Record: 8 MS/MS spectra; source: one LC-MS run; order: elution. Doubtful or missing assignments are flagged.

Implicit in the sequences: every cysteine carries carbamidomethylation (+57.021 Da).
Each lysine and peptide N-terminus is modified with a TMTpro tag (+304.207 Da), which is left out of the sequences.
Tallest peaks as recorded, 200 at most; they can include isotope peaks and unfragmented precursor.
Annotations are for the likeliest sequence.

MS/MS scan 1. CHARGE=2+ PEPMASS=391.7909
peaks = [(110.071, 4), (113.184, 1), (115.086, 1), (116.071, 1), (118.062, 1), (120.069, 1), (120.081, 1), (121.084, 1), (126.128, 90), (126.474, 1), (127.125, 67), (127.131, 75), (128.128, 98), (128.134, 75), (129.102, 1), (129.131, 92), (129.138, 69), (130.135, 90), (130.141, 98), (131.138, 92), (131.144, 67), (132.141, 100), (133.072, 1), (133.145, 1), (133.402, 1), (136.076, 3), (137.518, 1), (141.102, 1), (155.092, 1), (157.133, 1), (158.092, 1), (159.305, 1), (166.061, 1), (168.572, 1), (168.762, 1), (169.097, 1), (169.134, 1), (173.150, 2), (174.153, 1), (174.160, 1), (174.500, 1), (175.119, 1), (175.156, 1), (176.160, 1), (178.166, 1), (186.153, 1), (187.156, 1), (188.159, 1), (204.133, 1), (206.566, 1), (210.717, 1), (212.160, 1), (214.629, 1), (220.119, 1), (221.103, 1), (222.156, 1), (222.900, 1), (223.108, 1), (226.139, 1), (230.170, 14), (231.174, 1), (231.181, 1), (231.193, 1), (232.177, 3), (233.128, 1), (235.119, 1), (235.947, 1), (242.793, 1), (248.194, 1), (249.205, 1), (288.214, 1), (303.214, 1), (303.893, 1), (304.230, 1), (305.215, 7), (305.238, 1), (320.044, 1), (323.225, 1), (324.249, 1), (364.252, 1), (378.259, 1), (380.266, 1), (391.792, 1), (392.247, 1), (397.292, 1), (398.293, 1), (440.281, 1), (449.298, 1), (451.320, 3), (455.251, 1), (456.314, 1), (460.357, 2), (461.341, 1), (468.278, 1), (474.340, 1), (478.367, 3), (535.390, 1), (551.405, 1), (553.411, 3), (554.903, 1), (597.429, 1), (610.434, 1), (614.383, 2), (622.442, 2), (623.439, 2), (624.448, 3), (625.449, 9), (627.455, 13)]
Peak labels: no assignments
Peptide call: no peptide assigned

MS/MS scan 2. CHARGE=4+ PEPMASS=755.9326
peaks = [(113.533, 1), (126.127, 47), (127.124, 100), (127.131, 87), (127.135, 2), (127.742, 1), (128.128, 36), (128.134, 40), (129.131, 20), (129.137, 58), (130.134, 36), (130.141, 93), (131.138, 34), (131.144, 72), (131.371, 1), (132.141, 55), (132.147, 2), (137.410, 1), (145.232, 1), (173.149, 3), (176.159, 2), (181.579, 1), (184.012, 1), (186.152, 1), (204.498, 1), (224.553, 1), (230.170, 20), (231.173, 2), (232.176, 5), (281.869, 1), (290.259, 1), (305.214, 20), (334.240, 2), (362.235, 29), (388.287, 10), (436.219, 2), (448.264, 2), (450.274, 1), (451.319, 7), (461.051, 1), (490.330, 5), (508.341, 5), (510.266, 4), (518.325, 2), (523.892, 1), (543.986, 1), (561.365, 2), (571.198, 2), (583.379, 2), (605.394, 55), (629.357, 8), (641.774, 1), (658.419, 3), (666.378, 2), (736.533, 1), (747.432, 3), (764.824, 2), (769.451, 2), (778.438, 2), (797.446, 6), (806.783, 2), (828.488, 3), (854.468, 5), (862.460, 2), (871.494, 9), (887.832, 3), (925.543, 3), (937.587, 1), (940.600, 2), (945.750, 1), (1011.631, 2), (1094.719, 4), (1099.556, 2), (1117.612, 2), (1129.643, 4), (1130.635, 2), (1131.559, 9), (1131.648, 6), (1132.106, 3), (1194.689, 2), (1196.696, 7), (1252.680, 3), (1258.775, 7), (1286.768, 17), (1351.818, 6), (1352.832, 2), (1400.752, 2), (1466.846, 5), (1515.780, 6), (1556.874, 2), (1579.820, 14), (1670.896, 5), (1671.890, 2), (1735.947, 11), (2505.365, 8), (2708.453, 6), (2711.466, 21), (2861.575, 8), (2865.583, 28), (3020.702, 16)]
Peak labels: no assignments
Peptide call: no peptide assigned

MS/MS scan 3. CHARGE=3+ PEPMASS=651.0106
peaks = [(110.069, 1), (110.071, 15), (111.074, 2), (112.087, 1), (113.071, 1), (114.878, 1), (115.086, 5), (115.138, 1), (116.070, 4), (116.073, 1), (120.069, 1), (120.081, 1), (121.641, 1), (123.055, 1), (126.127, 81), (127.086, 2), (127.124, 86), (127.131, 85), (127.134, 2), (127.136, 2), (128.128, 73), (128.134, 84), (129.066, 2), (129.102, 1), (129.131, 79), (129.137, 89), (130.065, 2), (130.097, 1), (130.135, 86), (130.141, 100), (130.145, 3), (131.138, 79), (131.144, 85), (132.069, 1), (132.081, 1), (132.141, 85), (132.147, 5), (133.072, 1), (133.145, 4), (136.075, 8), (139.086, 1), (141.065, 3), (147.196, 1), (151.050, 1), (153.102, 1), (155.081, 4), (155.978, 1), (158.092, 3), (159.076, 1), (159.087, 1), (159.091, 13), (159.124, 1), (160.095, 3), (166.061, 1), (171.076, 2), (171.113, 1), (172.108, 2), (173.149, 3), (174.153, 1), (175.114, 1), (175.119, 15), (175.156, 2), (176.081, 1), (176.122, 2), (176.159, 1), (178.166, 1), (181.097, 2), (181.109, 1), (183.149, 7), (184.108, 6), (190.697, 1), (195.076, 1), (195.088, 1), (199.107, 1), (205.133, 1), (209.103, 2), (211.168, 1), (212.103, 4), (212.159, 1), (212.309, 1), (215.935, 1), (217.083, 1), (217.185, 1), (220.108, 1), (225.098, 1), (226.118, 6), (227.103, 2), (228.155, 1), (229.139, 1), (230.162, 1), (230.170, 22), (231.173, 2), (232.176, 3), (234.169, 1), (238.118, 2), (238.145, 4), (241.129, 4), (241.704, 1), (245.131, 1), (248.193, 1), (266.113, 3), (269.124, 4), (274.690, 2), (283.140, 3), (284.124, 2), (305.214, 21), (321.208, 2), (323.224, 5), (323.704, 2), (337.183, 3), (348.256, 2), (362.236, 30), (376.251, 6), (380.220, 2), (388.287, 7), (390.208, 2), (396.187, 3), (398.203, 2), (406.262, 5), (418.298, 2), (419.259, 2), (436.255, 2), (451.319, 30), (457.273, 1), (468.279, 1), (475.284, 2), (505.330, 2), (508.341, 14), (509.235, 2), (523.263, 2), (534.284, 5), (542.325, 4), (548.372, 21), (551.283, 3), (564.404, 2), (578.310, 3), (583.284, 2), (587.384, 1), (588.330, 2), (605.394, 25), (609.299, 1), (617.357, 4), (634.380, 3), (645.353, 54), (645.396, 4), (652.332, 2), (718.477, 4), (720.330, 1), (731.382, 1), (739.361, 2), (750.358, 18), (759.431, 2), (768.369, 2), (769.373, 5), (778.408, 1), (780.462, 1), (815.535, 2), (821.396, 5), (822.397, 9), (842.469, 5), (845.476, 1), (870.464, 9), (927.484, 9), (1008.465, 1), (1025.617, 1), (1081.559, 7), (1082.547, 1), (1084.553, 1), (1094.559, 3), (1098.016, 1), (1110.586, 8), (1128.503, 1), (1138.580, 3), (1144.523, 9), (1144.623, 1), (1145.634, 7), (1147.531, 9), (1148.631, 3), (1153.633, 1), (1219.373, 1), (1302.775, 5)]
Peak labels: no assignments
Peptide call: unknown

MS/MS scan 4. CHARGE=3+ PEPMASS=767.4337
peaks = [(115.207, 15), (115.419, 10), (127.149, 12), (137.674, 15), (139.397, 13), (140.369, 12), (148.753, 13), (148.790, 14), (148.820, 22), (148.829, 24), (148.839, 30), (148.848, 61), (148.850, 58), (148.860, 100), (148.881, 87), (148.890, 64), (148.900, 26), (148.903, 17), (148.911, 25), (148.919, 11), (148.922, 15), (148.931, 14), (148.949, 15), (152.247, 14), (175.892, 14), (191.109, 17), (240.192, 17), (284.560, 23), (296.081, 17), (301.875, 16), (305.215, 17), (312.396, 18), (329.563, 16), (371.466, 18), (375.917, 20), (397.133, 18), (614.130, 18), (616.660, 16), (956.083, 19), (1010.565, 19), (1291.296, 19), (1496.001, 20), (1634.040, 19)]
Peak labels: no assignments
Peptide call: no confident match

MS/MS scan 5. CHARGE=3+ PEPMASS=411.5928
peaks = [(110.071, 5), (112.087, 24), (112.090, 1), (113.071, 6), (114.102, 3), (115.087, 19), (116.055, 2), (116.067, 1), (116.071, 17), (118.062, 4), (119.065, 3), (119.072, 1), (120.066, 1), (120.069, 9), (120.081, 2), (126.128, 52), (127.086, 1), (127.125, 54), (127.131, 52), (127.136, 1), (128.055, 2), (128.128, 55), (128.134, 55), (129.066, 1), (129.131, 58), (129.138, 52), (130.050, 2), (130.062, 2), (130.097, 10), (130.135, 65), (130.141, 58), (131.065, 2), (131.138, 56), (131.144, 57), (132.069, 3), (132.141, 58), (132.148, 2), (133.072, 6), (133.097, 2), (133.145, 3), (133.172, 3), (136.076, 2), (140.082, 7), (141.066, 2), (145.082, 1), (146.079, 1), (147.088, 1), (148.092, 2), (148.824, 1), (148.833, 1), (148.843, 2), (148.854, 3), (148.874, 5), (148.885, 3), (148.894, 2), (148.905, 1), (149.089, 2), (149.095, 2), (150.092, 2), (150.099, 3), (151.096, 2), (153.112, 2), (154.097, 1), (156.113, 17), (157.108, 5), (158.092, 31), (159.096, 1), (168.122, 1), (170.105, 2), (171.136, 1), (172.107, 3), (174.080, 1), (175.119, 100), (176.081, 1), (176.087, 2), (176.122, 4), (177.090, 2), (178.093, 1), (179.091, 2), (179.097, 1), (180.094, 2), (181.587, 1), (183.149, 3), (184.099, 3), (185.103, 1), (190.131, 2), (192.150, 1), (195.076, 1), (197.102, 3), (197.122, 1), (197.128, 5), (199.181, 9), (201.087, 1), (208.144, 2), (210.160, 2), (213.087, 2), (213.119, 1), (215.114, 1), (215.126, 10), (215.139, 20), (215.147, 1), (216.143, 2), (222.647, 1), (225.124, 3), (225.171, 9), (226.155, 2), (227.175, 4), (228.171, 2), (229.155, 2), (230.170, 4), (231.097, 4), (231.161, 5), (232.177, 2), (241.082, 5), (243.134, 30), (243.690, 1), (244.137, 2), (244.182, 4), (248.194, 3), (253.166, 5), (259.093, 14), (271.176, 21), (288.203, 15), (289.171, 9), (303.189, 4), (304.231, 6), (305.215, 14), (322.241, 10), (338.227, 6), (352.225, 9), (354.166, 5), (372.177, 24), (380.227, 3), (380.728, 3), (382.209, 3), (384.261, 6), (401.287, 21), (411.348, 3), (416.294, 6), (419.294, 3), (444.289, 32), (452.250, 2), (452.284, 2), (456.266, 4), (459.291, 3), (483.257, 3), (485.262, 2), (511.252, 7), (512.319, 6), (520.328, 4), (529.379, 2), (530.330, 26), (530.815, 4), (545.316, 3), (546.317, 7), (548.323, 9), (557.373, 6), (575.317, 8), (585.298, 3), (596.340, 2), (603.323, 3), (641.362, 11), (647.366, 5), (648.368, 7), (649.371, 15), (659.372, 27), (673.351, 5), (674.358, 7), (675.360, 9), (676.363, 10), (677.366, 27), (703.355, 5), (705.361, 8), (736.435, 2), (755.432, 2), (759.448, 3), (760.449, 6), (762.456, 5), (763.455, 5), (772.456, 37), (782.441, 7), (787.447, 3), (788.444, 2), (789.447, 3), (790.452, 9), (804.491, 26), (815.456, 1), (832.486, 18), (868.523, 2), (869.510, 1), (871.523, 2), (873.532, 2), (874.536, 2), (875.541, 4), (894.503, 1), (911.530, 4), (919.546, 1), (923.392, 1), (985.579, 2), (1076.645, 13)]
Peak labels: 112.087 is immonium R-NH3, 126.128 is tag reporter, 127.125 is tag reporter, 127.131 is tag reporter, 127.136 is tag reporter, 128.128 is tag reporter, 128.134 is tag reporter, 129.131 is tag reporter, 129.138 is tag reporter, 130.135 is tag reporter, 130.141 is tag reporter, 131.138 is tag reporter, 131.144 is tag reporter, 132.141 is tag reporter, 132.148 is tag reporter, 133.145 is tag reporter, 157.108 is y1-H2O, 158.092 is y1-NH3, 159.096 is y1-NH3 isotope, 175.119 is y1, 176.122 is y1 isotope, 231.161 is b1++, 271.176 is y2-NH3, 288.203 is y2, 305.215 is tag ion, 352.225 is b3++, 354.166 is internal LEE-H2O, 372.177 is internal LEE, 384.261 is y3-NH3, 401.287 is y3, 485.262 is internal LEEL, 512.319 is y4-H2O, 530.330 is y4, 557.373 is b2-NH3, 641.362 is y5-H2O, 659.372 is y5, 755.432 is y6-NH3, 772.456 is y6, 804.491 is a4, 815.456 is b4-NH3, 832.486 is b4
Peptide call: RLEELLR
Certainty: 0.95

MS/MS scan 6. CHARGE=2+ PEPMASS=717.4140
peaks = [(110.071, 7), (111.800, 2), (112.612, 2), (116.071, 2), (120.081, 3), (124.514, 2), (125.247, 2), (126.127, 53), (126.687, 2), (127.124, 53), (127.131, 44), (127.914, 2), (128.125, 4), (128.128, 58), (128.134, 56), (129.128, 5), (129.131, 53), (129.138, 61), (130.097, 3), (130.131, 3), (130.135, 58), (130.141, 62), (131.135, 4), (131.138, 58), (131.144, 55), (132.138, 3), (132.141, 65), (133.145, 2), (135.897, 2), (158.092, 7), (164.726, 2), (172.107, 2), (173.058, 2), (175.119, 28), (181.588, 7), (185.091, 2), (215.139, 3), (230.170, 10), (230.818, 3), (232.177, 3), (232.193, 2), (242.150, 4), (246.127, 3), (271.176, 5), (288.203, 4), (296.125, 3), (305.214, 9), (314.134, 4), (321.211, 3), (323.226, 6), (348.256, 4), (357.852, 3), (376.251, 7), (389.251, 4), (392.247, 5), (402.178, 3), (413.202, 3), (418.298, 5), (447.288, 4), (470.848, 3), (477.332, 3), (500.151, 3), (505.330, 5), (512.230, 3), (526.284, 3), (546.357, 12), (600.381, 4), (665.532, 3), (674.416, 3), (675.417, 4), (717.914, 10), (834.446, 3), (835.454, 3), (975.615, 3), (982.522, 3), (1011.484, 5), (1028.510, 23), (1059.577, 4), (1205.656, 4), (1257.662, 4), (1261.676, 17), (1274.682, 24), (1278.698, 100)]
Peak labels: 126.127 is tag reporter, 127.124 is tag reporter, 127.131 is tag reporter, 128.125 is tag reporter, 128.128 is tag reporter, 128.134 is tag reporter, 129.128 is tag reporter, 129.131 is tag reporter, 129.138 is tag reporter, 130.131 is tag reporter, 130.135 is tag reporter, 130.141 is tag reporter, 131.135 is tag reporter, 131.138 is tag reporter, 131.144 is tag reporter, 132.138 is tag reporter, 132.141 is tag reporter, 133.145 is tag reporter, 158.092 is y1-NH3, 175.119 is y1, 271.176 is y2-NH3, 288.203 is y2, 305.214 is tag ion, 348.256 is a1, 376.251 is b1, 447.288 is b2, 546.357 is b3, 600.381 is y5, 674.416 is b4, 834.446 is b5
Peptide call: AAVQCLQALR
Certainty: 0.90
Protein match: HEAT repeat-containing protein 1 (Heatr1, G3X9B1)
Species: Mus musculus

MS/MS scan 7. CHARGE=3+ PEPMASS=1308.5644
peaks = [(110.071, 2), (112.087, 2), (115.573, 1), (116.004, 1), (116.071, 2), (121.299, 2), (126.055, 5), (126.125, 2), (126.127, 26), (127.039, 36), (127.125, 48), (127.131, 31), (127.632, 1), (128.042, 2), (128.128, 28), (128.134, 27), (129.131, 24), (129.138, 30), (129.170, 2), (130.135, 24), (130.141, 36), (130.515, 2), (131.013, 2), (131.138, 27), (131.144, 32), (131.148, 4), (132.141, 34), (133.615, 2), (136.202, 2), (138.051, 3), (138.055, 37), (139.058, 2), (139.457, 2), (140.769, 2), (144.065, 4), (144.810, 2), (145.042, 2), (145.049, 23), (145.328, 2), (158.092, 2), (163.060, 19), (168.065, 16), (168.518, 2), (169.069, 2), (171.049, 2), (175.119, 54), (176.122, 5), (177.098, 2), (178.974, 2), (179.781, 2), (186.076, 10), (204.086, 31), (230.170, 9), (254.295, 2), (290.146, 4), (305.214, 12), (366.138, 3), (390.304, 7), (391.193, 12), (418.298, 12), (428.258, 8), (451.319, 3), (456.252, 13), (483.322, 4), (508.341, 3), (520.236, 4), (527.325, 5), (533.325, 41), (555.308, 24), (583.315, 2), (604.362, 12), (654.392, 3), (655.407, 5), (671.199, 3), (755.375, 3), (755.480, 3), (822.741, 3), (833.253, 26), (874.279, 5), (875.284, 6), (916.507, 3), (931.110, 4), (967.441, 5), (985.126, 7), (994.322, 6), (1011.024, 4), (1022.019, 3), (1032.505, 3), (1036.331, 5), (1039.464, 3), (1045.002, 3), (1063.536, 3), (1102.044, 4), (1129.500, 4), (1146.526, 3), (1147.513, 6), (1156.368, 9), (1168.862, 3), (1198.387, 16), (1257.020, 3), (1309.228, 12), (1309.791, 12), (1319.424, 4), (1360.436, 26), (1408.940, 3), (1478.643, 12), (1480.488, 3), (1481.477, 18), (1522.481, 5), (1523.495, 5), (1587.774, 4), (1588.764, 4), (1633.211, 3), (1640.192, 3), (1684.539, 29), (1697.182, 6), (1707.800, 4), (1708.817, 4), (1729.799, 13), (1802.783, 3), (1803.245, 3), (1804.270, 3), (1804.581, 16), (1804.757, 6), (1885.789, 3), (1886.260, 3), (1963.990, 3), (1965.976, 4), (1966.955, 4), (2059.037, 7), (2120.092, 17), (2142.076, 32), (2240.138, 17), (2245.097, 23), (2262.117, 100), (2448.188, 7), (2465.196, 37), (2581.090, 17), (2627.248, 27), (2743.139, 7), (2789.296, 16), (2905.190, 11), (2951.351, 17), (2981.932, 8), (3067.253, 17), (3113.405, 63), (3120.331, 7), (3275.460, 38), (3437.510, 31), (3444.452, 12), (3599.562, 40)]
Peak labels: no assignments
Peptide call: none found

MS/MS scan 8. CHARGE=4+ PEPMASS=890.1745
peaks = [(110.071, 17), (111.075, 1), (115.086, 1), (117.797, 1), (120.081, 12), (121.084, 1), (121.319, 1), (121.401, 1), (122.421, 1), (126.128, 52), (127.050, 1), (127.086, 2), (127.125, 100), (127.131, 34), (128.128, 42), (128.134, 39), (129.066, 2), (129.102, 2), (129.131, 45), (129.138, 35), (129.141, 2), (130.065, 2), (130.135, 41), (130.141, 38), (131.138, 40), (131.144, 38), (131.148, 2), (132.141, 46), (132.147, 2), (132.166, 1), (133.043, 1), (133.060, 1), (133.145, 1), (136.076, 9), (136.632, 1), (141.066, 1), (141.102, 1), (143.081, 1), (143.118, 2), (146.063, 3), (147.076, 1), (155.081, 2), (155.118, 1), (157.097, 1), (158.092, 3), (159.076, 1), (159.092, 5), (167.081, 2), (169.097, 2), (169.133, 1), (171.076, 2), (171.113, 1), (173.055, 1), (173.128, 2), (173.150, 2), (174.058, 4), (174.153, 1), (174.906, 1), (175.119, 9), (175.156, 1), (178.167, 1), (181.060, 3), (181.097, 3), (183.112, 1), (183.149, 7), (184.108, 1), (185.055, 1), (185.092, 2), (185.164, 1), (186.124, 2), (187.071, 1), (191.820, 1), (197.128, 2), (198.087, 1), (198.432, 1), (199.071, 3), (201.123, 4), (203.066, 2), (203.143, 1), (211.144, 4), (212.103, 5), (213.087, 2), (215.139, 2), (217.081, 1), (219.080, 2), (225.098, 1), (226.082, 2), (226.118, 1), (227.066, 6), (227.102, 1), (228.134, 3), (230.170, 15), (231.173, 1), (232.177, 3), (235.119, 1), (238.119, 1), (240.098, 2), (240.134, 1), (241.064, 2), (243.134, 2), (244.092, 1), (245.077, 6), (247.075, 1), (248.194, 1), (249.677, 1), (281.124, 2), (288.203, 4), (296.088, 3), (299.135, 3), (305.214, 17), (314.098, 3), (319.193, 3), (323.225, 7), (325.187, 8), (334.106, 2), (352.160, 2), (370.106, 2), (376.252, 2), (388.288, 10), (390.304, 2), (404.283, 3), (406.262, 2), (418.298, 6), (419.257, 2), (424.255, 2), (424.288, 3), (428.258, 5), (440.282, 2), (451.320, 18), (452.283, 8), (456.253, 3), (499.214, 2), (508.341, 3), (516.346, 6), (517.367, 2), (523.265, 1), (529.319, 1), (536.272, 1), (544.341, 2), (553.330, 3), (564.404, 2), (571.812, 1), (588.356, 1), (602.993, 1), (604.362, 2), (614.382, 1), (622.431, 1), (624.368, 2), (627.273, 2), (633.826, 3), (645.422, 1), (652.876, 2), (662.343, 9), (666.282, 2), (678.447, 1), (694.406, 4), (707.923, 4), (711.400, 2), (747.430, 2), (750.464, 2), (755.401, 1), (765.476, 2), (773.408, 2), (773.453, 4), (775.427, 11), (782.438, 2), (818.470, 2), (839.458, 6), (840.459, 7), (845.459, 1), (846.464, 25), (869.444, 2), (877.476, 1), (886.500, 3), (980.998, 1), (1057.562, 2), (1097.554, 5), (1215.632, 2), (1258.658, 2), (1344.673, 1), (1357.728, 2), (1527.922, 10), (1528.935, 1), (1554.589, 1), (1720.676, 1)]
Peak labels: no assignments
Peptide call: no reliable match

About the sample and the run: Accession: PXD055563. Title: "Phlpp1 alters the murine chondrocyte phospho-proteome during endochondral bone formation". The origin of the sample is Mus musculus. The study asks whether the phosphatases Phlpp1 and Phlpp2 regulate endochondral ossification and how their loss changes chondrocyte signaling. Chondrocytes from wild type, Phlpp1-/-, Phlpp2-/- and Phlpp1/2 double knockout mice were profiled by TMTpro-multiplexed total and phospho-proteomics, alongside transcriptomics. Conditions of this sample: material: chondrocytes; extract: total protein (unenriched); fraction: 08. The digesting enzyme was trypsin. Spectra were acquired on Orbitrap Fusion Lumos.